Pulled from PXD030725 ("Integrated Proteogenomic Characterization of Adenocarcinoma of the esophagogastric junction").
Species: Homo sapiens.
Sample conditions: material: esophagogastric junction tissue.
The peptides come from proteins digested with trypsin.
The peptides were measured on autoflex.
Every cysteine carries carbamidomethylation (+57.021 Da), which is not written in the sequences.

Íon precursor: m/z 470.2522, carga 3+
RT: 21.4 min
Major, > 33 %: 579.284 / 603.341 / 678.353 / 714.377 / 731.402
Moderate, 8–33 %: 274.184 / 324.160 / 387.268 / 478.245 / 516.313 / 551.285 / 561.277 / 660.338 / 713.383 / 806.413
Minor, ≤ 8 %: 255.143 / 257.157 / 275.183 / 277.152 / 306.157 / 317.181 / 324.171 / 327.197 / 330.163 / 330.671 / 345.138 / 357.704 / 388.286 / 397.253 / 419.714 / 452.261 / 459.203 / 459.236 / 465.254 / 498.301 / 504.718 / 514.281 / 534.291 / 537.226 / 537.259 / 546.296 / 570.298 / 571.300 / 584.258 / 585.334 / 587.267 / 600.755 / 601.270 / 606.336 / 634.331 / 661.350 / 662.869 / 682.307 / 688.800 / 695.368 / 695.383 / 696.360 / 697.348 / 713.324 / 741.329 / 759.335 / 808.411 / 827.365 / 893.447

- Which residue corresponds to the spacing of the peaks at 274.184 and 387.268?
  Spacing 113.084 -> leucine or isoleucine (L/I), residue mass 113.084.

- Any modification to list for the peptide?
  No modifications to list.

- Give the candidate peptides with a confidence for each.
  SVHPGTVQSELVR
Confidence in the match: 99%

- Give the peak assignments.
  m/z 274.18: y2
m/z 387.27: y3
m/z 516.31: y4
m/z 603.34: y5
m/z 731.40: y6
m/z 324.17: b3
m/z 478.25: b5
m/z 579.28: b6
m/z 678.35: b7
m/z 806.41: b8
m/z 893.45: b9
m/z 257.16: y2-NH3
m/z 498.30: y4-H2O
m/z 585.33: y5-H2O
m/z 713.38: y6-H2O
m/z 714.38: y6-NH3
m/z 534.29: y10-H2O++
m/z 306.16: b3-H2O
m/z 561.28: b6-H2O
m/z 660.34: b7-H2O
m/z 330.67: b7-H2O++
m/z 330.16: internal SEL
m/z 345.14: internal QSE

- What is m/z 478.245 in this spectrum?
  m/z: 478.245 | Ion: b5 | Description: the first 5 residues (SVHPG), charge 1+

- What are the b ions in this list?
  b3, b5, b6, b7, b8 and b9.

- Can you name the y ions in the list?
  y2, y3, y4, y5 and y6.